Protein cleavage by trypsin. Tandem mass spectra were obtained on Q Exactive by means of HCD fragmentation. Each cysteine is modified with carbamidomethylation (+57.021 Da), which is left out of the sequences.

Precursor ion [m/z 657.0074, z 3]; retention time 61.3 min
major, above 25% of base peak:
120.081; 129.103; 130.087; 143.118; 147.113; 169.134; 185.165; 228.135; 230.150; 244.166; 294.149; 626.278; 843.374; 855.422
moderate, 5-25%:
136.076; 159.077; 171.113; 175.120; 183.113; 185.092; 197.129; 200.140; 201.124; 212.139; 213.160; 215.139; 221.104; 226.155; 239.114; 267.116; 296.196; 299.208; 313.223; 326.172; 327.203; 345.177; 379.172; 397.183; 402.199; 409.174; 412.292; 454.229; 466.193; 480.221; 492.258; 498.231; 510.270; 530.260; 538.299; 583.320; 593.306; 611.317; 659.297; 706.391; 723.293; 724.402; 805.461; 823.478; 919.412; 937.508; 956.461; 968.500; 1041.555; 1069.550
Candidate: GGIVLTGTHTLPVEQGN[Deamidated]M[Oxidation]K
ID confidence: very strong, 99%
Formula: C84H141N23O29S
Calculated monoisotopic mass: 1967.9986 Da
Precursor mass error: +0.9 ppm
Cleavages seen: 9 of 18
Precursor neutral mass: 1968.000 Da
Peak annotations:
y1 147.11
y2 294.15
y3 409.17
y4 466.19
y6 723.29
y8 919.41
b3 228.14
b4 327.20
b10 937.51
y1-H2O 129.10
y1-NH3 130.09
y2-CH4SO 230.15
y3-CH4SO 345.18
y4-CH4SO 402.20
y6-CH4SO 659.30
y8-CH4SO 855.42
y9-CH4SO 968.50
y10-CH4SO 1069.55
a3 200.14
a4 299.21
int(PVE) 326.17
int(TGTH) 397.18
int(PVEQ) 454.23
int(PVEQGN[Deamidated]) 626.28